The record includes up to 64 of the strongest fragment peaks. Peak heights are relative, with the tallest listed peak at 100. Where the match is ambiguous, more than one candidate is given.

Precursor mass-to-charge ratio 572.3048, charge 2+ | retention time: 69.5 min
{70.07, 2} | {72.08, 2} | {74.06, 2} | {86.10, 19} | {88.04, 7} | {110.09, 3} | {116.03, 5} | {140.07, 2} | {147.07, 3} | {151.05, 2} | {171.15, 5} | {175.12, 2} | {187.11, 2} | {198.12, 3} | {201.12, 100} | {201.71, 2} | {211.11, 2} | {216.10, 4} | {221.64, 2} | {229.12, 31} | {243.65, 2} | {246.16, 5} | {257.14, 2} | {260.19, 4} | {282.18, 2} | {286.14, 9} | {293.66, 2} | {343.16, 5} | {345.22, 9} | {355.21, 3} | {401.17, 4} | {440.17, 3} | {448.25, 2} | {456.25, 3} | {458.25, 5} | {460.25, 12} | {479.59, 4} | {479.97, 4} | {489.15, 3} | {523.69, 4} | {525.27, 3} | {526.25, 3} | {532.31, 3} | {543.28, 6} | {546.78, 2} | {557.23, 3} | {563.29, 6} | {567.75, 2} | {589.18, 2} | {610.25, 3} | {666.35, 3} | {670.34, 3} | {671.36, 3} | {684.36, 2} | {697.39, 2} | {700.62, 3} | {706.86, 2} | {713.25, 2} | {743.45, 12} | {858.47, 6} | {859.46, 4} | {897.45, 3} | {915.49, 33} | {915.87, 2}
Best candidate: DIGDGILDVAR
Confidence: 0.99
Calculated monoisotopic mass: 1142.5932 Da
Bond coverage: 6 of 10
Taxon: Haloferax mediterranei
Precursor neutral mass: 1142.595 Da
Peak identities:
- y2 +AR, 246.16
- y3 +V, 345.22
- y4 +D, 460.25
- y7 +GIL, 743.45
- y8 +D, 858.47
- y9 +G, 915.49
- y9++, 458.25
- b2 +DI, 229.12
- b3 +G, 286.14
- b4 +D, 401.17
- b7 +GIL, 684.36
- b2-H2O, 211.11
- b7-H2O, 666.35
- a1, 88.04
- a2, 201.12
- parent-H2O++, 563.29
- internal IGDG, 343.16
- V immonium, 72.08
- L/I immonium, 86.10

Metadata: The origin of the sample is Haloferax mediterranei ATCC 33500. Sample conditions: strain: R-4 (ATCC 33500); material: membrane fraction (detergent micelles); genotype: wild type; treatment: anaerobic with 50 mM nitrate (denitrifying); time: 6 days anaerobic incubation; medium: 20% salt water with 0.5% yeast extract; extract: Triton X-100 solubilised membrane proteins; method: reversed-phase peptide LC, positive ESI QTOF, Auto MS/MS. Protease: trypsin. The method of fragmentation was CID.